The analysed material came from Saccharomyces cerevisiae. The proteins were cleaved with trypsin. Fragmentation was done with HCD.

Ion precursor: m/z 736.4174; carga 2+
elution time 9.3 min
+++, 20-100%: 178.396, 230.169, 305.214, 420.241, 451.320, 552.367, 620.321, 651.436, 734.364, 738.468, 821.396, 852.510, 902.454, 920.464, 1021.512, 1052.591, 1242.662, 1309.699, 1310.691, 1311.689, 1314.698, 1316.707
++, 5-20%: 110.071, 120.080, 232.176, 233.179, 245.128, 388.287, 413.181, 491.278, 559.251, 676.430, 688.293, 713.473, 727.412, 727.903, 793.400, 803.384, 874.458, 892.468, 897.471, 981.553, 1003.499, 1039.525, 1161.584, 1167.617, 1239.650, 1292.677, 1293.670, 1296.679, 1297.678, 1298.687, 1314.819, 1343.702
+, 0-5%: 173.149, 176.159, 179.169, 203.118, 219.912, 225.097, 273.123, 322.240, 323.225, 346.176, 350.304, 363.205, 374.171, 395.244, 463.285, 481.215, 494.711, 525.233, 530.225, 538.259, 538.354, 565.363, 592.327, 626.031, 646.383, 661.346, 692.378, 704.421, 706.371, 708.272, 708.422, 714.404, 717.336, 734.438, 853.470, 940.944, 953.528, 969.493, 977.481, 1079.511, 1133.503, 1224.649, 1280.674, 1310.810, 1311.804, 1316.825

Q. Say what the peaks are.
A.
451.320 y1 +K[TMTpro]
552.367 y2 +T
651.436 y3 +V
738.468 y4 +S
852.510 y5 +N
981.553 y6 +E
1052.591 y7 +A
420.241 b1 +[TMTpro]-D
491.278 b2 +A
620.321 b3 +E
734.364 b4 +N
821.396 b5 +S
920.464 b6 +V
1021.512 b7 +T
717.336 b4-17
803.384 b5-18
902.454 b6-18
1003.499 b7-18
463.285 a2
592.327 a3
706.371 a4
793.400 a5
892.468 a6
727.412 precursor-18^2
727.903 precursor-17^2
305.214 tag ion

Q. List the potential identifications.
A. [TMTpro]-DAENSVTK[TMTpro]
Confidence: high

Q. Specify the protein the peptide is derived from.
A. Protein SCP160 (SCP160, P06105), residues 935 to 942.

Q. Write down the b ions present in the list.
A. b1, b2, b3, b4, b5, b6 and b7.

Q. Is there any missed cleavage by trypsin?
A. Zero missed sites.

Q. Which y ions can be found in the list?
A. y1, y2, y3, y4, y5, y6 and y7.